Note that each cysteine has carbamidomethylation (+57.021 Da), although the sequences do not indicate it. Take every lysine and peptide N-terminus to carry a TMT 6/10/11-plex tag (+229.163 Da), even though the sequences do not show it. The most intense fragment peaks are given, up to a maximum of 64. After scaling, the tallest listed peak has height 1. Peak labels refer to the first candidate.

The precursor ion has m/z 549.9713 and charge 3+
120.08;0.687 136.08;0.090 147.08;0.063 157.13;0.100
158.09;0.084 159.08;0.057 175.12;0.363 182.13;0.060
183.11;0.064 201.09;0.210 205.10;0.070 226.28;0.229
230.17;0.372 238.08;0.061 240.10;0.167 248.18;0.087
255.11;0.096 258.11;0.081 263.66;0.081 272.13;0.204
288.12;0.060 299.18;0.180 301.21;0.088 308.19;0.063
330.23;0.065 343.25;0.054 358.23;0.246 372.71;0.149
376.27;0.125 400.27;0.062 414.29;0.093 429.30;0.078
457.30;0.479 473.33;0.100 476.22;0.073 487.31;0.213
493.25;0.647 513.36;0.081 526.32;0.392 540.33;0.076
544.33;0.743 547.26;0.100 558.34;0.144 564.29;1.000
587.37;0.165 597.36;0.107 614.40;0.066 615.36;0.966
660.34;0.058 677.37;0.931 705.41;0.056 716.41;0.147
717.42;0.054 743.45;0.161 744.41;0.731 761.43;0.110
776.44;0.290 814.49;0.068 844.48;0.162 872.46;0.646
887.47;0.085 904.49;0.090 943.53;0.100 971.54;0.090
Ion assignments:
175.12 → y1
493.25 → y4
564.29 → y5
677.37 → y6
776.44 → y7
904.49 → y8
358.23 → b2
457.30 → b3
544.33 → b4
615.36 → b5
744.41 → b6
872.46 → b7
971.54 → b8
158.09 → y1-17
272.13 → y2-17
476.22 → y4-17
547.26 → y5-17
660.34 → y6-17
887.47 → y8-17
526.32 → b4-18
597.36 → b5-18
330.23 → a2
429.30 → a3
587.37 → a5
716.41 → a6
159.08 → SA internal
201.09 → AE internal
205.10 → GF internal
240.10 → EQ-18 internal
258.11 → EQ internal
288.12 → SAE internal
120.08 → Imm-F
230.17 → intact tag
Possible peptides:
1. GAVSAEQVIAGFNR, 99%
Cleavages seen: 10 of 13
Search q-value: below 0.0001
Protein: Prefoldin subunit 2 (PFDN2, Q9UHV9)
Residues: 19-32
Protein's organism: Homo sapiens
Neutral mass: 1646.892 Da

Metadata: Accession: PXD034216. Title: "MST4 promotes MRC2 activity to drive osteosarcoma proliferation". Organism: Homo sapiens. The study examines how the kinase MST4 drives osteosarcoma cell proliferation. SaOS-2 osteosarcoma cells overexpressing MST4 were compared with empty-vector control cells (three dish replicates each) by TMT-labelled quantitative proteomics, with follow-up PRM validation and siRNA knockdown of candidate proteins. Cell pellets lysed in SDT buffer, FASP trypsin digestion, TMT 6-plex labelling, high-pH reverse-phase fractionation, nanoLC C18 separation, Orbitrap data-dependent top10 HCD acquisition in positive mode. Sample details: strain: SaOS-2; material: osteosarcoma cells; tmt mix: MST4 overexpression and empty vector control, three replicates each. Digested with trypsin. Spectra were acquired by HCD fragmentation; the instrument was Orbitrap Fusion.